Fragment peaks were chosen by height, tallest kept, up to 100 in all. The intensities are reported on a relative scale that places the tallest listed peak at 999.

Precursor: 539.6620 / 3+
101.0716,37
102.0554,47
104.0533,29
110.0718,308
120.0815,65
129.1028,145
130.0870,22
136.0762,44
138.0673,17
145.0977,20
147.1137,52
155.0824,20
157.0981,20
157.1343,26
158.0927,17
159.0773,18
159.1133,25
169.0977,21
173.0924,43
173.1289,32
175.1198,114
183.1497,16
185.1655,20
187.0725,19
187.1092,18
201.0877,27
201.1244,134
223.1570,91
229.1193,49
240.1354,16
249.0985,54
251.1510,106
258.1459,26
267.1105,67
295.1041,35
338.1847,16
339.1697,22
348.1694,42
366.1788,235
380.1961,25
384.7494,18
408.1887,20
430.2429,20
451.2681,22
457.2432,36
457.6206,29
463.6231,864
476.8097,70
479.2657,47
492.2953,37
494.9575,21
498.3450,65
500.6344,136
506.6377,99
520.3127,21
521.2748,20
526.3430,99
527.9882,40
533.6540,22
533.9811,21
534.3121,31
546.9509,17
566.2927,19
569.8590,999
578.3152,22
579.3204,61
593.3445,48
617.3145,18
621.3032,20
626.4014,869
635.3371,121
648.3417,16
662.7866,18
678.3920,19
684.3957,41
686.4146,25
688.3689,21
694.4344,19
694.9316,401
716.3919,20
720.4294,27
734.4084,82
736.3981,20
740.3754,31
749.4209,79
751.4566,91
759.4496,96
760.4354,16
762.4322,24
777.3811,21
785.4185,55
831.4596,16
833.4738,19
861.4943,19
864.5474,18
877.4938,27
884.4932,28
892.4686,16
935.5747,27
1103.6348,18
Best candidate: VEHLSVALGGRPILR
Chance of being right: 99%
Could also be: n/a
Precursor error: +7.4 ppm; Matched intensity: 72%; Neutral mass: 1615.964 Da; Order taken from the database: G9-R11, P12-L14
Ions assigned: immonium E = 102.0554, immonium H = 110.0718, y1-NH3 = 158.0927, internal SV-CO = 159.1133, internal SV-H2O = 169.0977, y1 = 175.1198, internal SV = 187.1092, a2 = 201.1244, internal HL-CO = 223.1570, b2 = 229.1193, b4++ = 240.1354, internal EH-H2O = 249.0985, internal HL = 251.1510, internal SVA = 258.1459, internal EH = 267.1105, a3 = 338.1847, b3-H2O = 348.1694, b3 = 366.1788, internal EHL = 380.1961, y7++ = 384.7494, a4 = 451.2681, y13+++ = 463.6231, y9++ = 476.8097, b4 = 479.2657, y4 = 498.3450, y14+++ = 506.6377, y10++ = 526.3430, parent-H2O+++ = 533.6540, parent-NH3+++ = 533.9811, parent-NH3+++ isotope = 534.3121, b5 = 566.2927, y11++ = 569.8590, y12++ = 626.4014, y13-NH3++ = 686.4146, y6-NH3 = 694.4344, y13++ = 694.9316, b7 = 736.3981, y7-NH3 = 751.4566, y14++ = 759.4496, y8-NH3 = 864.5474, y9-NH3 = 935.5747

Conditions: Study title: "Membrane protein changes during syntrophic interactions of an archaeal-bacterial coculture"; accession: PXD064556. Organisms in this study: Nitratidesulfovibrio vulgaris str. Hildenborough and Methanococcus maripaludis S2. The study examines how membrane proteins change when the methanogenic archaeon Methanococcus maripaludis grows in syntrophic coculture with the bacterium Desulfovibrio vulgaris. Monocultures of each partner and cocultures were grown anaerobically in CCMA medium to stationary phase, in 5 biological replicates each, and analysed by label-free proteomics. Experimental condition: material: whole cells; medium: CCMA medium, anaerobic, 37 °C; time: stationary phase. Cleaved with trypsin. The measurements used Orbitrap Exploris 480 as the mass spectrometer and HCD for fragmentation.